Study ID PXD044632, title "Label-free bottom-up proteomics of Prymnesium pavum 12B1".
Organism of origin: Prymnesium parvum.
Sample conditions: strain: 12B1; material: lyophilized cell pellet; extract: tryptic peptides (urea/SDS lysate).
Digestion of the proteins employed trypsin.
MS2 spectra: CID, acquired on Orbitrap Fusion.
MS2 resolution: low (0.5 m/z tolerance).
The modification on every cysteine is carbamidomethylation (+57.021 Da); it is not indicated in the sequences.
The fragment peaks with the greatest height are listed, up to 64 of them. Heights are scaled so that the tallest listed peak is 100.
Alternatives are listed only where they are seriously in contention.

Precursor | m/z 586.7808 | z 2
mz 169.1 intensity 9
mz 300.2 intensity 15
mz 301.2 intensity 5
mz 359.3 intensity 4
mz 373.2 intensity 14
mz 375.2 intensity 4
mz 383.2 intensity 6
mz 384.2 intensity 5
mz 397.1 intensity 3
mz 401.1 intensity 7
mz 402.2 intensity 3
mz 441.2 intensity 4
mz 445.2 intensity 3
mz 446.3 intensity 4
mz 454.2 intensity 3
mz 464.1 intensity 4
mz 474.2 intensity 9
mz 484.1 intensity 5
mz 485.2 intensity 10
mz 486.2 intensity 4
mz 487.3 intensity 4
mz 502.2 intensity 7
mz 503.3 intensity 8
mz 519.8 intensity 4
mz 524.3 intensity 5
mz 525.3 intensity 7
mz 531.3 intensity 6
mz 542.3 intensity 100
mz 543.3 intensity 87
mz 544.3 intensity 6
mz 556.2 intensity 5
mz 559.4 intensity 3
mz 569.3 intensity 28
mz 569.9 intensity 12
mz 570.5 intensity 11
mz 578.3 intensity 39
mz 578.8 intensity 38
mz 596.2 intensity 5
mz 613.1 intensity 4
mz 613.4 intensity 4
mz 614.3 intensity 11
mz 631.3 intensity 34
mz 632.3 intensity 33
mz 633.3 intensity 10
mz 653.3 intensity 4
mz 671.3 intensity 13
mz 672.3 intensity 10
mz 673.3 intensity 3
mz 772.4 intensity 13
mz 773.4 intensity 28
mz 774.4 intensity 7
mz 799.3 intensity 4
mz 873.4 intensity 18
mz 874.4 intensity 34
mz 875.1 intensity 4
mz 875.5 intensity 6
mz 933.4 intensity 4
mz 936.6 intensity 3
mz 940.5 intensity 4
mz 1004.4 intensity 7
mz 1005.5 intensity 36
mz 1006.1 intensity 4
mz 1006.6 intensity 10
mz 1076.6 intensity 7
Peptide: PAMTTEPPNSK (almost certain)
Formula: C49H81N13O18S
Calculated mass: 1171.5543 Da
Precursor error: -6.2 ppm
Intensity explained: 41%
Species: Prymnesium parvum
Measured neutral mass: 1171.547 Da
Peak assignments: 169.1 = b2; 300.2 = b3; 373.2 = a4; 383.2 = b4-H2O; 401.1 = b4; 445.2 = y4; 484.1 = b5-H2O; 485.2 = b5-NH3; 486.2 = b5-NH3 iso1; 502.2 = b5; 524.3 = y5-H2O; 525.3 = y5-NH3; 542.3 = y5; 578.3 = precursor-H2O(2+); 613.4 = b6-H2O; 614.3 = b6-NH3; 631.3 = b6; 653.3 = y6-H2O; 671.3 = y6; 772.4 = y7; 873.4 = y8; 1004.4 = y9